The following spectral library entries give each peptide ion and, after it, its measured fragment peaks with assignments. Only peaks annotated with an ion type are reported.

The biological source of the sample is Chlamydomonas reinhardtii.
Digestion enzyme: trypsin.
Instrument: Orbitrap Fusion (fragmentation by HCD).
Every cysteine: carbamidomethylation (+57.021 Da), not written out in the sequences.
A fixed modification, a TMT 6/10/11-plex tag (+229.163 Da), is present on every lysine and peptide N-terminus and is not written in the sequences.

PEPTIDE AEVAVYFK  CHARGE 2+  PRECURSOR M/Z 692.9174
m/z=230.171, intensity=969, ann=cleaved tag
m/z=376.276, intensity=999, ann=y1
m/z=402.257, intensity=198, ann=a2
m/z=430.248, intensity=275, ann=b2
m/z=600.353, intensity=276, ann=b4
m/z=686.409, intensity=308, ann=y3
m/z=699.432, intensity=396, ann=b5
m/z=856.517, intensity=208, ann=y5
m/z=862.497, intensity=224, ann=b6
m/z=955.564, intensity=189, ann=y6
Est. probability: 99%